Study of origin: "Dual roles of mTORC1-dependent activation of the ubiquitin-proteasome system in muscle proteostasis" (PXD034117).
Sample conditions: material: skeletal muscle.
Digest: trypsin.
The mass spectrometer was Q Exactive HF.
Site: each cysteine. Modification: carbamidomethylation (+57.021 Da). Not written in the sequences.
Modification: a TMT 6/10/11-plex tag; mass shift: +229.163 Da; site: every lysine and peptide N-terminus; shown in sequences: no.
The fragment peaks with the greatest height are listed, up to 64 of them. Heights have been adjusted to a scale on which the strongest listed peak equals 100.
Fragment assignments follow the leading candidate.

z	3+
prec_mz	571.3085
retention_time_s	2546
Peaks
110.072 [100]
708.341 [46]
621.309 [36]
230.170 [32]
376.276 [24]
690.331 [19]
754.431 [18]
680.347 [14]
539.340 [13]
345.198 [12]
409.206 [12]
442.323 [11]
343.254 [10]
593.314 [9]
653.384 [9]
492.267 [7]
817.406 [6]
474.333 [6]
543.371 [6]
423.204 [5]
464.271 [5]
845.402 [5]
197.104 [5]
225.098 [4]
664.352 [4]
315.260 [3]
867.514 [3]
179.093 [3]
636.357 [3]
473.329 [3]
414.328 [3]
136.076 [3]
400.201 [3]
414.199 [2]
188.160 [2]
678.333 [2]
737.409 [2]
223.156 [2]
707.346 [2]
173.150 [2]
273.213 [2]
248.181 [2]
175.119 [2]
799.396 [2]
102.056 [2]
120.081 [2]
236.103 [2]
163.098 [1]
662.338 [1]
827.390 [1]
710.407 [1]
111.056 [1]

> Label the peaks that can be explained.
102.056 immonium E, 110.072 immonium H, 120.081 immonium F, 136.076 immonium Y, 197.104 int(SH-28), 225.098 int(SH), 230.170 tag ion, 345.198 b1, 376.276 y1, 414.199 b5-18^2, 423.204 b5^2, 464.271 a2, 492.267 b2, 539.340 y2, 593.314 a3, 621.309 b3, 636.357 y3-17, 653.384 y3, 680.347 a4, 690.331 b4-18, 708.341 b4, 737.409 y4-17, 754.431 y4, 817.406 a5, 827.390 b5-18, 845.402 b5, 867.514 y5

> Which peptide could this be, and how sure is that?
  DFESHITNYK 0.99

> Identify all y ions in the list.
y1, y2, y3, y4 and y5.

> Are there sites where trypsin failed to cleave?
No, none.

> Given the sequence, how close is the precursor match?
The theoretical m/z is 571.3067, which gives an error of +3.1 ppm.

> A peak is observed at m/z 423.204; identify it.
m/z 423.204, ion b5^2, the first 5 residues (DFESH), charge 2+.